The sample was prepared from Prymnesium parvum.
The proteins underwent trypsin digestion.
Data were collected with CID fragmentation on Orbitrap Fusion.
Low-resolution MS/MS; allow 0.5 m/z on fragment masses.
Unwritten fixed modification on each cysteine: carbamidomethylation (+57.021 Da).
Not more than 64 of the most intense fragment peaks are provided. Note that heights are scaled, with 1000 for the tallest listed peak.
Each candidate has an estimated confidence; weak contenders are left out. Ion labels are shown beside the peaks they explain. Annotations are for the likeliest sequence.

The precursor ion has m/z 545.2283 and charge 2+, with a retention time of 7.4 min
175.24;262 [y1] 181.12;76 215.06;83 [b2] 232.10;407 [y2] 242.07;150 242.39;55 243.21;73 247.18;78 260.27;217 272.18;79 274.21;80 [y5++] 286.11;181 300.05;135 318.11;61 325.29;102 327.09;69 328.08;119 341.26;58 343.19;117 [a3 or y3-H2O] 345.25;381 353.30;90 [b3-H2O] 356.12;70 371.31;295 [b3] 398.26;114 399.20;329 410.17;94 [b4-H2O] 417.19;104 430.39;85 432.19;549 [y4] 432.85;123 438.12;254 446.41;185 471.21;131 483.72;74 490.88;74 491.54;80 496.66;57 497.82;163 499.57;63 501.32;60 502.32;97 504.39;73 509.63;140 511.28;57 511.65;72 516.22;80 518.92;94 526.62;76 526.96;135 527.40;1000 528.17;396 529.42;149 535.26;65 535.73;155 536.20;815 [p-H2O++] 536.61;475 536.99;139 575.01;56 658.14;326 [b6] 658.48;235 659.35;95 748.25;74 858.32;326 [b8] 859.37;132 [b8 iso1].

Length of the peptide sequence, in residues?
10 residues.

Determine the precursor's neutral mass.
That works out to 1088.442 Da: (m/z − 1.00728) × 2.

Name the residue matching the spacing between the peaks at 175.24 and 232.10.
The gap comes to 56.86. The residue that fits is glycine (G), residue mass 57.02.

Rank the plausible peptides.
(ac)-GDRGDDAEGR
Match probability: 95%

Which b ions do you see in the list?
b2, b3, b6 and b8.

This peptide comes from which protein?
RRM domain-containing protein (AB1Y20_015521, A0AB34JX08), residues 2 to 11.

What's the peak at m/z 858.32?
At m/z 858.32: b8, corresponding to the first 8 residues (GDRGDDAE), charge 1+.